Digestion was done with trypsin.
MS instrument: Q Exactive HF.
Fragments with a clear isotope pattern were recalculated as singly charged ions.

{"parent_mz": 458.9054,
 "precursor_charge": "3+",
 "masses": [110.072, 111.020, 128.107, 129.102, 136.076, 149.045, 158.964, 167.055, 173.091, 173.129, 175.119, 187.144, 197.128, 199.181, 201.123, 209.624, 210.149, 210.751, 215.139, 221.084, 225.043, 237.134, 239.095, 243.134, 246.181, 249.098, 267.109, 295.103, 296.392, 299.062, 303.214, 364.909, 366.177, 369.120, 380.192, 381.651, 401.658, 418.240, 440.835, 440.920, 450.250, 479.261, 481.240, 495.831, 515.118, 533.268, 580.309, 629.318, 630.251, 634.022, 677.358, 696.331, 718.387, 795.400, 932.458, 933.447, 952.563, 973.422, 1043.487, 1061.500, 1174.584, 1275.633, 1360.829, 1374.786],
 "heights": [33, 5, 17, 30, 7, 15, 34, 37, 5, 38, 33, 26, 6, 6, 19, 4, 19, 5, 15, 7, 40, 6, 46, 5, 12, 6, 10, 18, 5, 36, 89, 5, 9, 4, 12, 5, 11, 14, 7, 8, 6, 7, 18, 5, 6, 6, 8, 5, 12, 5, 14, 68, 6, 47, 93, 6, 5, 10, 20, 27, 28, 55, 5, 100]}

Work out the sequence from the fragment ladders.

The neutral mass of the precursor (m/z 458.9054, 3+) is 1373.694 Da.

Here is the y series, read from the C-terminus and starting from water plus a proton (19.018):
y1 175.119: +156.101 = R
y2 303.214: +128.095 = K
y3 418.240: +115.026 = D
y4 533.268: +115.028 = D
y5 696.331: +163.063 = Y
y6 795.400: +99.069 = V
y7 932.458: +137.058 = H
y8 1061.500: +129.042 = E
y9 1174.584: +113.084 = L/I
y10 1275.633: +101.049 = T
From the last y ion to the whole peptide (MH+): 99.07 = V

b series | from N-terminus | start H+ (1.007):
b2 201.123: +200.116 = a gap that could be L/I + S, or T + V
b(n) 580.309: +379.186 = a gap (residues unknown)

The sequence assigned to this spectrum is VTIEHVYDDKR, and its computed mass is 1373.694 Da. The mass differences alone cannot distinguish L from I.

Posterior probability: 99%
Peak labels: 932.458: y(7) | 303.214: y(2) | 696.331: y(5) | 1275.633: y(10) | 795.400: y(6) | 173.129: a(2) | 175.119: y(1) | 110.072: immonium H | 1174.584: y(9) | 1061.500: y(8) | 187.144: internal-TI-CO | 1043.487: y(8)-H2O | 201.123: b(2) | 481.240: internal-TIEH | 215.139: internal-TI | 418.240: y(3) | 380.192: internal-IEH | 267.109: internal-EH | 366.177: internal-EHV | 580.309: b(5) | 136.076: immonium Y | 479.261: internal-IEHV | 533.268: y(4) | 237.134: internal-HV | 249.098: internal-EH-H2O | 197.128: internal-TI-H2O | 629.318: y(10)-H2O^2 | 243.134: internal-IE | 209.624: y(3)^2